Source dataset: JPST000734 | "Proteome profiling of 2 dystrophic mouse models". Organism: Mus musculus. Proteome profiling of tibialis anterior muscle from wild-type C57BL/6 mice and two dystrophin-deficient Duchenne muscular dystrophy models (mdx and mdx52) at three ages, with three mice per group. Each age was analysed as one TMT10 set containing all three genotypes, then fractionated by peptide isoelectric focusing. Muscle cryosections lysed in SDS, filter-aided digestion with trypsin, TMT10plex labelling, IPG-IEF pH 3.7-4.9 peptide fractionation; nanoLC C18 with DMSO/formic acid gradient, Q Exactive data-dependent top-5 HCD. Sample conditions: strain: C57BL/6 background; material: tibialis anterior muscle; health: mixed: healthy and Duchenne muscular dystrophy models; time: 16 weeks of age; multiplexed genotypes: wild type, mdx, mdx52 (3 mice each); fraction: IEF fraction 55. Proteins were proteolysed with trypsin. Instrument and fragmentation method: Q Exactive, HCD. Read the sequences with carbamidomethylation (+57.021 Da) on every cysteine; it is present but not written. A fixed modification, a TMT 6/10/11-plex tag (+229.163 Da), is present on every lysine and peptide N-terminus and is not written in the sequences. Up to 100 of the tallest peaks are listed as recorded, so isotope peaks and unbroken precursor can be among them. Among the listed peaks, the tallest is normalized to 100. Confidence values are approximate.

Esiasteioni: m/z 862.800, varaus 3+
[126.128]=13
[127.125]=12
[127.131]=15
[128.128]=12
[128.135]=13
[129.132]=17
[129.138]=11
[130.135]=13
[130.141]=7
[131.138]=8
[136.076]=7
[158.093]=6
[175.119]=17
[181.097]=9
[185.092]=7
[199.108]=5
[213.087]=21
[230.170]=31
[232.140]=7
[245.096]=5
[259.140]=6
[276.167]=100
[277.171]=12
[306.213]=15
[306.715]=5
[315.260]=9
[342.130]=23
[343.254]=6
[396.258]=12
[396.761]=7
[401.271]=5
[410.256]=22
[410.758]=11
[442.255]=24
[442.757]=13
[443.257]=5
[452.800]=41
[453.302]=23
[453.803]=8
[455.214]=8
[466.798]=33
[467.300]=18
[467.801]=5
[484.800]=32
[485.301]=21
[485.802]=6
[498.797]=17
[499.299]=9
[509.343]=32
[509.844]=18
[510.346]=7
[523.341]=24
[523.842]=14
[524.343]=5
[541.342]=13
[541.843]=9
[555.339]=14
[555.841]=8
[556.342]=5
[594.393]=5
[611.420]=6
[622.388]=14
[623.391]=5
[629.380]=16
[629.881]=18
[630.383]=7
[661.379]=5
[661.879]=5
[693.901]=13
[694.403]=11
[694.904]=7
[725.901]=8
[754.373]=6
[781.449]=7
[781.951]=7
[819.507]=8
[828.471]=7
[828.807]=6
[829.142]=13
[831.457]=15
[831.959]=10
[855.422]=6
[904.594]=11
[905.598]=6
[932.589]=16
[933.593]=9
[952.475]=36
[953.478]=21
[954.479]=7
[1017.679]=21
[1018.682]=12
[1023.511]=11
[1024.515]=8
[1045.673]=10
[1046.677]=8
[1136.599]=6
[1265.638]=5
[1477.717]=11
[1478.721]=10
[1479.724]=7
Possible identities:
1. GRPVPM[Oxidation]LIPDELAPTYSLDTR: 0.99
Modified residues: oxidation on M6
Elemental formula: C112[13C]4H189N28[15N]O35S
Bond coverage: 11 of 20
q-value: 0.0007
Organism: Mus musculus
Measured neutral mass: 2585.378 Da
Order not fixed by the main ion series: G1-M6, P9-D10, Y16-D19
Fragment matches: [(126.128, "tag reporter"), (127.125, "tag reporter"), (127.131, "tag reporter"), (128.128, "tag reporter"), (128.135, "tag reporter"), (129.132, "tag reporter"), (129.138, "tag reporter"), (130.135, "tag reporter"), (130.141, "tag reporter"), (131.138, "tag reporter"), (136.076, "Y immonium"), (158.093, "y1-NH3"), (175.119, "y1"), (230.170, "cleaved tag"), (259.140, "y2-NH3"), (276.167, "y2"), (277.171, "y2 isotope"), (342.130, "internal PDE"), (442.255, "b6++"), (442.757, "b6++ isotope"), (443.257, "b6++ 2nd isotope"), (455.214, "internal IPDE"), (498.797, "b7++"), (499.299, "b7++ isotope"), (555.339, "b8++"), (555.841, "b8++ isotope"), (556.342, "b8++ 2nd isotope"), (622.388, "b4-NH3"), (623.391, "b4-NH3 isotope"), (661.379, "b10++"), (661.879, "b10++ isotope"), (725.901, "b11++"), (754.373, "y6"), (819.507, "b6-CH4SO"), (855.422, "y7"), (932.589, "b7-CH4SO"), (933.593, "b7-CH4SO isotope"), (952.475, "y8"), (953.478, "y8 isotope"), (954.479, "y8 2nd isotope"), (1023.511, "y9"), (1024.515, "y9 isotope"), (1045.673, "b8-CH4SO"), (1046.677, "b8-CH4SO isotope"), (1136.599, "y10"), (1265.638, "y11"), (1477.717, "y13"), (1478.721, "y13 isotope"), (1479.724, "y13 2nd isotope")]